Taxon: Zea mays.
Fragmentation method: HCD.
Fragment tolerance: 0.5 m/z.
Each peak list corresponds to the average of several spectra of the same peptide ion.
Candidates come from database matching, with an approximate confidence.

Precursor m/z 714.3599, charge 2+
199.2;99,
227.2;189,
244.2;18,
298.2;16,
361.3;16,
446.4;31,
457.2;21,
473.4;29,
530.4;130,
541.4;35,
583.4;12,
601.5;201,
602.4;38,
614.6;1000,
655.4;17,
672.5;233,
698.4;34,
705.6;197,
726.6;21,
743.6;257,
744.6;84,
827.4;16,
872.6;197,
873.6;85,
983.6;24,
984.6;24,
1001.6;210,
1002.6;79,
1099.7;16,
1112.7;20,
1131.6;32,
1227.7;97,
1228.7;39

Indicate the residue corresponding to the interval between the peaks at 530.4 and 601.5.
It works out to 71.1, which fits alanine (A) (residue mass 71.0).

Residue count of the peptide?
A total of 14 residues.

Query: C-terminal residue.
The residue is lysine (K).

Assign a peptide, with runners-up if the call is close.
EAPEEEAAAAVGRK
Est. probability: 0.99

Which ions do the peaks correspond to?
  298.2 b3
  530.4 y5
  583.4 y6-18
  601.5 y6
  602.4 y6 isotope
  614.6 y12^2+
  655.4 y7-17
  672.5 y7
  705.6 precursor-18^2+
  726.6 y8-17
  743.6 y8
  744.6 y8 isotope
  827.4 b8
  872.6 y9
  873.6 y9 isotope
  983.6 y10-18
  984.6 y10-17
  1001.6 y10
  1002.6 y10 isotope
  1112.7 y11-18
  1227.7 y12
  1228.7 y12 isotope

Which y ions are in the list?
y5, y6, y7, y8, y9, y10 and y12.

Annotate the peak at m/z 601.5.
m/z 601.5 = y6; the last 6 residues (AAVGRK), charge 1+.

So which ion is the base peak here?
m/z 614.6 = y12^2+; the last 12 residues (PEEEAAAAVGRK), charge 2+.

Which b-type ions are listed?
b3 and b8.